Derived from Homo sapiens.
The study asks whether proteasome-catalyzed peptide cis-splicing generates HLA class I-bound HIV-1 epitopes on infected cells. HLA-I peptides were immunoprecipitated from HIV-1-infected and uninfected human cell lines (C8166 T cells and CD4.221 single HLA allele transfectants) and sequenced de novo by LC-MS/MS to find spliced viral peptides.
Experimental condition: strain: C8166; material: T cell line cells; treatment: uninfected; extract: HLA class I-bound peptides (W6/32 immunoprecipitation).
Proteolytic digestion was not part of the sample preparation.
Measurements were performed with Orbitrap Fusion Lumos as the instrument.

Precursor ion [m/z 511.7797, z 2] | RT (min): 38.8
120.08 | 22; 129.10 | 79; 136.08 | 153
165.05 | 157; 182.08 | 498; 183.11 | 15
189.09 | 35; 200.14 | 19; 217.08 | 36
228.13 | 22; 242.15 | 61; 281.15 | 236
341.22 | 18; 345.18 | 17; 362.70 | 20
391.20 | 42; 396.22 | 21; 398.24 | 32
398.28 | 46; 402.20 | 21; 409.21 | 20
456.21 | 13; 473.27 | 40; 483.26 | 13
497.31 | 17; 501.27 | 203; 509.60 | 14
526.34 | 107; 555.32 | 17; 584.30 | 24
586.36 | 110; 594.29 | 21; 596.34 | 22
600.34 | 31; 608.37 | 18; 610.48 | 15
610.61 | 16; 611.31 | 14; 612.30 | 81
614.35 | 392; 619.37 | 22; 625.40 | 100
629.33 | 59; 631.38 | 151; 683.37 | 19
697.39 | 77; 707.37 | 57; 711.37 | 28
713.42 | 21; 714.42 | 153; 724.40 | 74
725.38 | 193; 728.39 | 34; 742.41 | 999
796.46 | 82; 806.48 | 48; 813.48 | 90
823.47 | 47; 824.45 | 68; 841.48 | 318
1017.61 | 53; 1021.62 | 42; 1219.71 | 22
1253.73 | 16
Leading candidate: SEKGVIQVY
ID confidence: 0.99
Modified residues: none | Monoisotopic mass: 1021.5444 Da | Error: +0.4 ppm | Bonds covered: 7 of 8 | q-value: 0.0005 | Taxon: Homo sapiens
Peaks accounted for: b7 at 742.41, y1 at 182.08, b6 at 614.35, b8 at 841.48, y2 at 281.15, b5 at 501.27, b7-NH3 at 725.38, imm Y at 136.08, a7 at 714.42, a6 at 586.36, a8 at 813.48, b7-H2O at 724.40, b8-NH3 at 824.45, int(IQ) at 242.15, y7 at 806.48, b8-H2O at 823.47, int(KGVI) at 398.28, y3-H2O at 391.20, a5 at 473.27, b2 at 217.08, a2 at 189.09, int(GVIQ) at 398.24, b6-H2O at 596.34, int(QV) at 228.13, b4 at 402.20, b7-H2O(2+) at 362.70, y3 at 409.21, int(QV-CO) at 200.14, int(VIQ) at 341.22, b3 at 345.18, b5-H2O at 483.26